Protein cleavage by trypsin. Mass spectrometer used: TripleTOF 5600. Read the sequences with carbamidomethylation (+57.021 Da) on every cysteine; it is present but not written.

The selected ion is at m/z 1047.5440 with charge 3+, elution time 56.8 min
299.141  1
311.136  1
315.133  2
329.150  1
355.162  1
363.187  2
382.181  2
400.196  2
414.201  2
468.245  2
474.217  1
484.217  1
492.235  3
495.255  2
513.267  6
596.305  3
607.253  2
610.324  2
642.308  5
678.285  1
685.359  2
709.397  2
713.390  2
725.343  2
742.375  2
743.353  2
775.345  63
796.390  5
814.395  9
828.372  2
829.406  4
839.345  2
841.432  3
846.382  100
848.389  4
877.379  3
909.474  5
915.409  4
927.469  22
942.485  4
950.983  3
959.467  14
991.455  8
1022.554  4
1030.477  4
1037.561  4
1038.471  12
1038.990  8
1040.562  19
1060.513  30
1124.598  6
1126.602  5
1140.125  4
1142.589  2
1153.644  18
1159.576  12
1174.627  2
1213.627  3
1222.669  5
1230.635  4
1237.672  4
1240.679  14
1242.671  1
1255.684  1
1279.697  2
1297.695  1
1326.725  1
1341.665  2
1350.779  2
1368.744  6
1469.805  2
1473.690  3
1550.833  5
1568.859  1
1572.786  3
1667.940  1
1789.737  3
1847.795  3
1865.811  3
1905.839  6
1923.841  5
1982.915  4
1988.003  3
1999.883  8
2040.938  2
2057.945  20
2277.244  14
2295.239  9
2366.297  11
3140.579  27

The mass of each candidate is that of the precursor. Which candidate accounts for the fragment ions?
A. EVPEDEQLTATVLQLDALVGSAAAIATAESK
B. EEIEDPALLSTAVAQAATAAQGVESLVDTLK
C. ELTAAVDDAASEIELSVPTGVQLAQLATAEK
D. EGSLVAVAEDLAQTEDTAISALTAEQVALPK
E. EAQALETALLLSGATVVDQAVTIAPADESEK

EAQALETALLLSGATVVDQAVTIAPADESEK, candidate E. b and y ions matched: 1 for A, 1 for B, 0 for C, 0 for D and 30 for E.

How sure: confident, 99%
Marked peaks: [(311.136, "b3-H2O+"), (329.150, "b3+"), (355.162, "internal APAD"), (363.187, "y3+"), (414.201, "internal VDQA"), (474.217, "y4-H2O+"), (492.235, "y4+"), (495.255, "b5-H2O+"), (513.267, "b5+"), (607.253, "y5+"), (642.308, "b6+"), (678.285, "y6+"), (725.343, "b7-H2O+"), (743.353, "b7+"), (775.345, "y7+"), (796.390, "b8-H2O+"), (814.395, "b8+"), (828.372, "y8-H2O+"), (846.382, "y8+"), (909.474, "b9-H2O+"), (927.469, "b9+"), (950.983, "y19++"), (959.467, "y9+"), (1022.554, "b10-H2O+"), (1040.562, "b10+"), (1060.513, "y10+"), (1153.644, "b11+"), (1159.576, "y11+"), (1222.669, "b12-H2O+"), (1230.635, "y12+"), (1240.679, "b12+"), (1279.697, "b13-H2O+"), (1297.695, "b13+"), (1341.665, "y13-NH3+"), (1368.744, "b14+"), (1469.805, "b15+"), (1473.690, "y14+"), (1550.833, "b16-H2O+"), (1568.859, "b16+"), (1572.786, "y15+"), (1667.940, "b17+"), (1988.003, "y20+"), (2277.244, "b23-H2O+"), (2295.239, "b23+"), (2366.297, "b24+")]